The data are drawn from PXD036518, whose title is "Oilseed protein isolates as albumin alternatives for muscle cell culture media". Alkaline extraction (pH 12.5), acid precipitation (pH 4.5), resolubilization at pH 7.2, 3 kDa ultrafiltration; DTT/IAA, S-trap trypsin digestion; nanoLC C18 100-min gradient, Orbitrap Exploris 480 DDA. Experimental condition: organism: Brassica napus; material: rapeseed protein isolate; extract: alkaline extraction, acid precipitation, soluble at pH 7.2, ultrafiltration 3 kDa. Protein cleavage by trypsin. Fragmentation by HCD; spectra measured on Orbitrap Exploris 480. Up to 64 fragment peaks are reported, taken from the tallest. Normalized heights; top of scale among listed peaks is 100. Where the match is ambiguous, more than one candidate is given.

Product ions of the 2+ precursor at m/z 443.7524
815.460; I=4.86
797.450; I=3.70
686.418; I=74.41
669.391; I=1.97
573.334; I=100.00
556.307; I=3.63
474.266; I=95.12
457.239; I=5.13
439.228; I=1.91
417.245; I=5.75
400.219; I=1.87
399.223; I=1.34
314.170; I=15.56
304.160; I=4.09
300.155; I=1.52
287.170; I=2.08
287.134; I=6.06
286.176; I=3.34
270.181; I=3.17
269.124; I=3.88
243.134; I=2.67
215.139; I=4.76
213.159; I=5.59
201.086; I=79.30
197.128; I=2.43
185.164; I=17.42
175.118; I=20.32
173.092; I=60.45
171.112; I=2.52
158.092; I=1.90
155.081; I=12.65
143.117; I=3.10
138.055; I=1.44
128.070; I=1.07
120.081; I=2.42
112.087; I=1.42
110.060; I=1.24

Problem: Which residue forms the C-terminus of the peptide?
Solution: R, arginine.

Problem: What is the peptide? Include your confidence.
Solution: AEIVGLER
Confidence in the match: 0.99

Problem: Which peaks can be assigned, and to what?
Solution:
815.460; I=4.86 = y7
797.450; I=3.70 = y7-18
686.418; I=74.41 = y6
669.391; I=1.97 = y6-17
573.334; I=100.00 = y5
556.307; I=3.63 = y5-17
474.266; I=95.12 = y4
457.239; I=5.13 = y4-17
439.228; I=1.91 = ?
417.245; I=5.75 = y3
400.219; I=1.87 = y3-17
399.223; I=1.34 = internal EIVG
314.170; I=15.56 = b3
304.160; I=4.09 = y2
300.155; I=1.52 = internal GLE
287.170; I=2.08 = y5(2+)
287.134; I=6.06 = y2-17
286.176; I=3.34 = a3
270.181; I=3.17 = internal IVG
269.124; I=3.88 = ?
243.134; I=2.67 = internal EI
215.139; I=4.76 = internal EI-28
213.159; I=5.59 = internal IV
201.086; I=79.30 = b2
197.128; I=2.43 = ?
185.164; I=17.42 = internal IV-28
175.118; I=20.32 = y1
173.092; I=60.45 = a2
171.112; I=2.52 = internal GL
158.092; I=1.90 = y1-17
155.081; I=12.65 = ?
143.117; I=3.10 = internal GL-28
138.055; I=1.44 = ?
128.070; I=1.07 = ?
120.081; I=2.42 = ?
112.087; I=1.42 = immonium R-17
110.060; I=1.24 = ?

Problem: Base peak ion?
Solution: At m/z 573.334: y5, corresponding to the last 5 residues (VGLER), charge 1+.

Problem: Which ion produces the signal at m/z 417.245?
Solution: The peak at m/z 417.245 comes from y3, that is, the last 3 residues (LER), charge 1+.